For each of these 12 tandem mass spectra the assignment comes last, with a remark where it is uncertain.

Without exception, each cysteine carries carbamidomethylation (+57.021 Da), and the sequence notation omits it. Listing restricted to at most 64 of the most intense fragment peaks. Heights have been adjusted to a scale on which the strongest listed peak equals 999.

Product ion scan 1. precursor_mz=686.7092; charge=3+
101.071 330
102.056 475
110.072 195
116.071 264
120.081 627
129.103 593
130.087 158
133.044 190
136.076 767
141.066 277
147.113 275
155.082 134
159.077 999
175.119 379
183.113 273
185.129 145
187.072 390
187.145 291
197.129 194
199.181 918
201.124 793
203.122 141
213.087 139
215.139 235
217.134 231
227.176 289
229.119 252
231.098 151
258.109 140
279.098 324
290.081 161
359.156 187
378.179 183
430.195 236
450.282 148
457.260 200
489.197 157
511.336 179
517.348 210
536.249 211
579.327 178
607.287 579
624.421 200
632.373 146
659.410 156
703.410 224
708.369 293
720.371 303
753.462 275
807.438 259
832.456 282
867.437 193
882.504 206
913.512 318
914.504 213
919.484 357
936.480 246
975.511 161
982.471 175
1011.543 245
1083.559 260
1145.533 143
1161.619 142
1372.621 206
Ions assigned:
147.11  y1 +K
832.46  y7
919.48  y8 +S
1161.62  y10 +EL
227.18  b2 +LL
457.26  b4 +TE
129.10  y1-H2O
130.09  y1-NH3
199.18  a2
101.07  immonium Q
102.06  immonium E
Peptide: LLTEQAIQELSQSNDKLK, probability 0.90
Modified residues: none | Precursor error: +2.6 ppm | Neutral mass: 2057.106 Da

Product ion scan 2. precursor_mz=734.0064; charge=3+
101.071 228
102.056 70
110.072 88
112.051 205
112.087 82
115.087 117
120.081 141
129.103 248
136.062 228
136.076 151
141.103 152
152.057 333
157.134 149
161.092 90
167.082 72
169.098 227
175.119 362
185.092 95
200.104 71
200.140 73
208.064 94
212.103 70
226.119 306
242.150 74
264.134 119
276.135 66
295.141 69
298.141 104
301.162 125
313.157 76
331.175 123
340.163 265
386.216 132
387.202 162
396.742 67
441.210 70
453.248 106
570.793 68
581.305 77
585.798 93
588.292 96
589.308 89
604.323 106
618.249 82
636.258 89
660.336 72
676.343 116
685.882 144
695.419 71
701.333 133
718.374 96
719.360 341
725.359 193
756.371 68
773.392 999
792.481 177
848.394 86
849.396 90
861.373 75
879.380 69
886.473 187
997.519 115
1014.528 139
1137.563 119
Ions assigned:
175.12  y1 +R
589.31  y5
676.34  y6 +S
773.39  y7 +P
387.20  y7²⁺
886.47  y8 +I
1014.53  y9 +Q
756.37  y7-NH3
997.52  y9-NH3
636.26  b7-H3PO4
861.37  b9-H3PO4
701.33  p-H3PO4³⁺
340.16  int PQN
441.21  int PSQQ
453.25  int PQNI
581.31  int PQNIQ
101.07  immonium Q
112.09  immonium R-NH3
136.08  immonium Y
Peptide: ASGSYST(+79.97)PQNIQIPSQQASR, probability 0.40 or ASGSYS(+79.97)TPQNIQIPSQQASR, probability 0.25 or ASGS(+79.97)YSTPQNIQIPSQQASR, probability 0.15 or AS(+79.97)GSYSTPQNIQIPSQQASR, probability 0.10
Neutral mass: 2198.997 Da

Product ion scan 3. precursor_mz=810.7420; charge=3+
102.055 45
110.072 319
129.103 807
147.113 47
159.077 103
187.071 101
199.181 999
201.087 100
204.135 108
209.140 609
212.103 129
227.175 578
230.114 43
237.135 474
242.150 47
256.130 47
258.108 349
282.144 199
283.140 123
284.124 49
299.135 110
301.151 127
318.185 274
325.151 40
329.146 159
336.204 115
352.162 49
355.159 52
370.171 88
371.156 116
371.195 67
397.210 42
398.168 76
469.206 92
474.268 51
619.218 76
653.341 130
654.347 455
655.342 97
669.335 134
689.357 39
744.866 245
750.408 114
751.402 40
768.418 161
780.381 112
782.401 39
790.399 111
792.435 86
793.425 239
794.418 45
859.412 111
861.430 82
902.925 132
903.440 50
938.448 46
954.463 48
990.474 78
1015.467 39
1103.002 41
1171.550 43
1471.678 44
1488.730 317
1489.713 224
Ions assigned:
147.11  y1 +K
204.14  y2 +G
474.27  y5 +GVN
689.36  y7 +TN
790.40  y8 +T
861.43  y9 +A
990.47  y10 +E
1488.73  y15
744.87  y15²⁺
780.38  y16²⁺ +A
859.41  y18²⁺ +AS
902.93  y19²⁺ +S
938.45  y20²⁺ +A
227.18  b2 +LL
129.10  y1-H2O
301.15  y3-NH3
1471.68  y15-NH3
199.18  a2
212.10  int AAS-H2O
230.11  int AAS
242.15  int LAG
256.13  int SAP
258.11  int AGE
329.15  int AGEA
371.16  int PSAD
102.06  immonium E
Peptide: LLAGEAASASAPSADKEATTNGVNGK, probability 0.99
Modified residues: none | Precursor error: +0.3 ppm | Neutral mass: 2429.204 Da

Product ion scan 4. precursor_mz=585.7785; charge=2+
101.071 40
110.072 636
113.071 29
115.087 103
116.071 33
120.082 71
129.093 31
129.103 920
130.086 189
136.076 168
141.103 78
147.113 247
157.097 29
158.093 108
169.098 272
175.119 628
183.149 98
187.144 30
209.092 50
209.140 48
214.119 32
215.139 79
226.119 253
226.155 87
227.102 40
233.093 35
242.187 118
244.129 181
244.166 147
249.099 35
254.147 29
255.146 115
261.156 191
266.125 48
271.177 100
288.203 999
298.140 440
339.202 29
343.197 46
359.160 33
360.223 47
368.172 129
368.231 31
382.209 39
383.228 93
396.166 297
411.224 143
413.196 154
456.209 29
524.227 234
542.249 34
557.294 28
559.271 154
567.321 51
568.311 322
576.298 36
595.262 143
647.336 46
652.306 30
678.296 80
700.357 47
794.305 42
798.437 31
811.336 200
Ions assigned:
147.11  y1 +K
261.16  y2 +N
360.22  y3 +V
576.30  y5 +TD
647.34  y6 +A
396.17  b3 +(-17.03)-QFH
524.23  b4 +Q
595.26  b5 +A
811.34  b7 +TD
129.10  y1-H2O
130.09  y1-NH3
244.13  y2-NH3
343.20  y3-NH3
559.27  y5-NH3
678.30  b6-H2O
794.31  b7-NH3
368.17  a3
413.20  int FHQ
101.07  immonium Q
110.07  immonium H
120.08  immonium F
Peptide: (-17.03)-QFHQATDVNK, probability 0.99
Modified residues: cyclisation to pyroglutamate on the N-terminus | Precursor error: -3.5 ppm | Neutral mass: 1169.542 Da

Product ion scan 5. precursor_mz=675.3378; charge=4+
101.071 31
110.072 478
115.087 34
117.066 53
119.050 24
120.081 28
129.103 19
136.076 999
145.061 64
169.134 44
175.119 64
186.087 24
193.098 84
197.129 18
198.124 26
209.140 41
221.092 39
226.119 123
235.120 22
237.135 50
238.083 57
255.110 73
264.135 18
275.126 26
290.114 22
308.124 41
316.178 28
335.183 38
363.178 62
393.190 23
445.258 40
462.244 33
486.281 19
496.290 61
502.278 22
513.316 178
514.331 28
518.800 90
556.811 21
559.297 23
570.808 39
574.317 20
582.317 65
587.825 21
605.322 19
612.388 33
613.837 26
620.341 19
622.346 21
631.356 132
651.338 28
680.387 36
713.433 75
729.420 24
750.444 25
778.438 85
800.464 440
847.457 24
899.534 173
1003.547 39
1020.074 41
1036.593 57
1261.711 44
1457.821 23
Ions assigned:
175.12  y1 +R
513.32  y4 +PQL
612.39  y5 +V
713.43  y6 +T
800.46  y7 +S
899.53  y8 +V
1036.59  y9 +H
518.80  y9²⁺
1261.71  y11 +PQ
631.36  y11²⁺
1457.82  y13 +PV
729.42  y13²⁺
1020.07  y18²⁺
680.39  y18³⁺
145.06  b2 +SG
308.12  b3 +Y
496.29  y4-NH3
574.32  y10-NH3²⁺
622.35  y11-H2O²⁺
290.11  b3-H2O
117.07  a2
169.13  int PV-CO
186.09  int GQ
193.10  int GY-CO
197.13  int PV
198.12  int PQ-CO
209.14  int HV-CO
221.09  int GY
226.12  int PQ
235.12  int HP
237.14  int HV
275.13  int HH
363.18  int PQH
445.26  int PPLH
462.24  int VPQH
559.30  int PVPQH
582.32  int PPLHH
101.07  immonium Q
110.07  immonium H
136.08  immonium Y
Peptide: SGYGQS(+79.97)PPLHHPVPQHVSTVPQLR, probability 0.98
Modified residues: phosphorylation on S6 | Precursor error: +1.6 ppm | Neutral mass: 2697.322 Da

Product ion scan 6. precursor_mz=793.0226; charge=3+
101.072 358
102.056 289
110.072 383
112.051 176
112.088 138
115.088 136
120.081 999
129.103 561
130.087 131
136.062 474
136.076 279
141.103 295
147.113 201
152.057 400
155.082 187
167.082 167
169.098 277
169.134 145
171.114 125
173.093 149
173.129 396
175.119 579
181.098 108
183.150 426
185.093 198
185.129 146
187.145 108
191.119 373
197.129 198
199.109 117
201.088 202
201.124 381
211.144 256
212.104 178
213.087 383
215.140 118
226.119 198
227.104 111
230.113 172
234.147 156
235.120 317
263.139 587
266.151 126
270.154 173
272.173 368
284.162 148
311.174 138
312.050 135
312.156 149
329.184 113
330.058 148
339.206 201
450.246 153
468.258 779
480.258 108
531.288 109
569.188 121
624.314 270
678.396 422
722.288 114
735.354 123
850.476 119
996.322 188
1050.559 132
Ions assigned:
147.11  y1 +K
234.15  y2 +S
468.26  y4 +PH
678.40  y6 +PL
850.48  y8 +AT
1050.56  y10 +AE
129.10  y1-H2O
130.09  y1-NH3
450.25  y4-H2O
226.12  y4-NH3²⁺
191.12  a2
312.16  int PDV
102.06  immonium E
110.07  immonium H
120.08  immonium F
Peptide: AFPDVS(+79.97)SDEGEIAEATPLPHSK, probability 0.55 or AFPDVSS(+79.97)DEGEIAEATPLPHSK, probability 0.30
Neutral mass: 2376.046 Da

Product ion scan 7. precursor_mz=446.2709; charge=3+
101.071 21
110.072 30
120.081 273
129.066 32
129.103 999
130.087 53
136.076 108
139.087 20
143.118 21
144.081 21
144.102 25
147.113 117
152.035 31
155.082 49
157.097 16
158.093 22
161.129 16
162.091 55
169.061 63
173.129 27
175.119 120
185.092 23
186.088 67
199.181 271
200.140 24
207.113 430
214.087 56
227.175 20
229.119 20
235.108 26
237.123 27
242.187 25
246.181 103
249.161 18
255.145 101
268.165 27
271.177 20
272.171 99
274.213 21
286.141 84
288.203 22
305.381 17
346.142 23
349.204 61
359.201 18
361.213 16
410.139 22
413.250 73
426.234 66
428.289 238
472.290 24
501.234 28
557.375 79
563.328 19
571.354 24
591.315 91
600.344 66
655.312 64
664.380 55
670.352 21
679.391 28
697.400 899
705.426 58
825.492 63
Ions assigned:
175.12  y1 +R
272.17  y2 +P
600.34  y5 +SIQ
697.40  y6 +P
349.20  y6²⁺
825.49  y7 +K
413.25  y7²⁺
227.18  b2 +LL
158.09  y1-NH3
255.15  y2-NH3
679.39  y6-H2O
199.18  a2
286.14  int LDG
426.23  int PSIQ
101.07  immonium Q
Peptide: LLDGLKPSIQPR, probability 0.98
Modified residues: none | Precursor error: +2.6 ppm | Neutral mass: 1335.791 Da

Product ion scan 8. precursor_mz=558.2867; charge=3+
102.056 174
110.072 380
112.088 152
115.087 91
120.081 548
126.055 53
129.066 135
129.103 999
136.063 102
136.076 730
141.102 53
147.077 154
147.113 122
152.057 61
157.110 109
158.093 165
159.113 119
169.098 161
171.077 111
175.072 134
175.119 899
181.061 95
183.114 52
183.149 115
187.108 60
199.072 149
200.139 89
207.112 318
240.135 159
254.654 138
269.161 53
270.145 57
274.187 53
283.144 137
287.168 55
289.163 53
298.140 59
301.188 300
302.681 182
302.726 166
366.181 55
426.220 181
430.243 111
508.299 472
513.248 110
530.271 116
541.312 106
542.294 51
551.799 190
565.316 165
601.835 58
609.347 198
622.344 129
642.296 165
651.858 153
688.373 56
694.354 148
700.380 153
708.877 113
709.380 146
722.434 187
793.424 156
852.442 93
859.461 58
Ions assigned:
175.12  y1 +R
565.32  y4 +NYL
694.35  y5 +E
793.42  y6 +V
200.14  b2 +AK
287.17  b3 +S
157.11  y1-H2O
158.09  y1-NH3
688.37  y12-H3PO4²⁺
183.11  b2-NH3
269.16  b3-H2O
270.15  b3-NH3
102.06  immonium E
112.09  immonium R-NH3
136.08  immonium Y
Peptide: AKSVGT(+79.97)QKVENYLR, probability 0.75 or AKS(+79.97)VGTQKVENYLR, probability 0.15
Neutral mass: 1671.838 Da

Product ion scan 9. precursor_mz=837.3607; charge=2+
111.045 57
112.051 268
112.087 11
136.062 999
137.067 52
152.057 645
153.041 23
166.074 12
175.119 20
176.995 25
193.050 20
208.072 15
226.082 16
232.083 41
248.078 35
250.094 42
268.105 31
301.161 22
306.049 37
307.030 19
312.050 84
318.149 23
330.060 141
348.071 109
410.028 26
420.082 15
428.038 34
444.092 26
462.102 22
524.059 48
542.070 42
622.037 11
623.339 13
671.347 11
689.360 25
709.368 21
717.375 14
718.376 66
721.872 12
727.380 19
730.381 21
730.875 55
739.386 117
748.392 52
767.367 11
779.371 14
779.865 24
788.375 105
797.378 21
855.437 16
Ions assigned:
175.12  y1 +R
689.36  y7
301.16  b3 +SGR
671.35  y7-H2O
855.44  y9-H3PO4
623.34  b6-H3PO4
788.38  p-H3PO4²⁺
112.09  immonium R-NH3
Peptide: SGRPRS(+79.97)PS(+79.97)PGASTTR, probability 0.70 or SGRPRS(+79.97)PSPGAS(+79.97)TTR, probability 0.05
Neutral mass: 1672.707 Da

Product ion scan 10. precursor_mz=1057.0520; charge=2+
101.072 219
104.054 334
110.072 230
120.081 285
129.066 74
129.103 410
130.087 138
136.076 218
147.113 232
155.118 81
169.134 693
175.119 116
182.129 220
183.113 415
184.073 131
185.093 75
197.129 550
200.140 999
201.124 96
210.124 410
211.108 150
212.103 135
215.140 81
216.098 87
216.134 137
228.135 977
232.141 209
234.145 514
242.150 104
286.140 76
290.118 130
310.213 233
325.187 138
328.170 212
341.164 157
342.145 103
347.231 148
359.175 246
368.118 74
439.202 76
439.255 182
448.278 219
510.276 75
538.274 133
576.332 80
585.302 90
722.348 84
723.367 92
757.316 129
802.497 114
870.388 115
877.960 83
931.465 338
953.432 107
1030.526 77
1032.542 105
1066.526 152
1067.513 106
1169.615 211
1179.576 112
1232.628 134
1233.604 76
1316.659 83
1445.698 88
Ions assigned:
147.11  y1 +K
234.15  y2 +S
347.23  y3 +I
448.28  y4 +T
576.33  y5 +Q
802.50  y7 +LL
1032.54  y9 +DD
1169.62  y10 +H
585.30  y10²⁺
1316.66  y11 +F
723.37  y12²⁺ +E
877.96  y15²⁺ +PVI
228.14  b2 +QV
359.18  b3 +M
129.10  y1-H2O
130.09  y1-NH3
216.13  y2-H2O
210.12  b2-H2O
211.11  b2-NH3
341.16  b3-H2O
342.15  b3-NH3
439.20  b4-NH3
538.27  b5-NH3
931.47  b16-H2O²⁺
101.07  a1
200.14  a2
169.13  int PV-CO
183.11  int IS-H2O
197.13  int PV
201.12  int IS
215.14  int TI
242.15  int LQ
310.21  int PVI
328.17  int VMP
368.12  int HDD
439.26  int PVIE
104.05  immonium M
110.07  immonium H
120.08  immonium F
Peptide: QVMPVIEFHDDLLQTISK, probability 0.99
Modified residues: none | Precursor error: -1.5 ppm | Neutral mass: 2112.089 Da

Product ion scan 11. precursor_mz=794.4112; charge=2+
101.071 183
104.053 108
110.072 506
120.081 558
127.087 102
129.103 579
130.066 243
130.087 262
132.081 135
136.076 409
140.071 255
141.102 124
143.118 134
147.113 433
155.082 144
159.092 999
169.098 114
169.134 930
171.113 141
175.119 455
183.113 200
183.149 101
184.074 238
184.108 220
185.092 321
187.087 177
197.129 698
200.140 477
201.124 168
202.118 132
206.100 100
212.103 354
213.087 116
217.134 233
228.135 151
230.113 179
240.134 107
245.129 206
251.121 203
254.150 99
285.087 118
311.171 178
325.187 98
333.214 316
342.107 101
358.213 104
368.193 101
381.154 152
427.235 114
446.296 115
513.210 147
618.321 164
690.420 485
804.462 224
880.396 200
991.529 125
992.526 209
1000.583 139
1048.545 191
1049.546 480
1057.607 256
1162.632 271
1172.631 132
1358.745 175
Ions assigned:
147.11  y1 +K
333.21  y3 +SV
446.30  y4 +I
690.42  y6 +PF
804.46  y7 +N
1000.58  y9 +PV
1057.61  y10 +G
1172.63  y11 +D
230.11  b2 +QT
129.10  y1-H2O
130.09  y1-NH3
212.10  b2-H2O
213.09  b2-NH3
513.21  b4-H2O
880.40  b8-H2O
101.07  a1
202.12  a2
254.15  int GPV
311.17  int PVN
358.21  int PFI
368.19  int GPVN
120.08  immonium F
159.09  immonium W
Peptide: QTWDGPVNPFISVK, probability 0.99
Modified residues: none | Precursor error: -0.9 ppm | Neutral mass: 1586.808 Da

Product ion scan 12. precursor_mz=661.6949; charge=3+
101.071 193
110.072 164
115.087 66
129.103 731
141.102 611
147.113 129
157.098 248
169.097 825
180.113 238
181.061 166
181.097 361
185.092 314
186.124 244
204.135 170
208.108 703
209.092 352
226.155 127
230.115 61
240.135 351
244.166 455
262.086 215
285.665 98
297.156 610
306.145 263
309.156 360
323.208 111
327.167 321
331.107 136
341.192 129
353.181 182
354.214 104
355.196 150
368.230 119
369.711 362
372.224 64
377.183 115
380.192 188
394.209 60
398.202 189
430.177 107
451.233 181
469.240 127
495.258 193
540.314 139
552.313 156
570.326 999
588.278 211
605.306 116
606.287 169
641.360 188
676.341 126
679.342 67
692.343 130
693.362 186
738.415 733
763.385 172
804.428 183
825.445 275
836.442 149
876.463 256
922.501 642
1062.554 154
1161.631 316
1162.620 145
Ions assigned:
147.11  y1 +K
244.17  y2 +P
372.22  y3 +Q
570.33  y5 +PT
285.67  y5²⁺
641.36  y6 +A
738.42  y7 +P
369.71  y7²⁺
825.45  y8 +S
922.50  y9 +P
1161.63  y12 +PAA
394.21  b4
129.10  y1-H2O
226.16  y2-H2O
354.21  y3-H2O
355.20  y3-NH3
552.31  y5-H2O
208.11  b2-H2O
209.09  b2-NH3
306.15  b3-NH3
377.18  b4-NH3
605.31  b6-H2O
606.29  b6-NH3
676.34  b7-H2O
101.07  a1
141.10  int PA-CO
157.10  int PS-CO
169.10  int PA
185.09  int PS
230.12  int QT
240.14  int PAA
297.16  int PAQ
309.16  int PTQ-H2O
327.17  int PTQ
353.18  int APSP
368.23  int AKPA
398.20  int PAQT
469.24  int PAQTA
495.26  int PPAQT
Peptide: QPPAQTAKPAAPSPAPTQPK, probability 0.99
Modified residues: none | Precursor error: +2.2 ppm | Neutral mass: 1982.063 Da

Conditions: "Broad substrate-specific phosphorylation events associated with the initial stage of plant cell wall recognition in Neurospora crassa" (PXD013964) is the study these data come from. The origin of the sample is Neurospora crassa. The sample was digested using trypsin. Measurements were performed with Q Exactive as the instrument.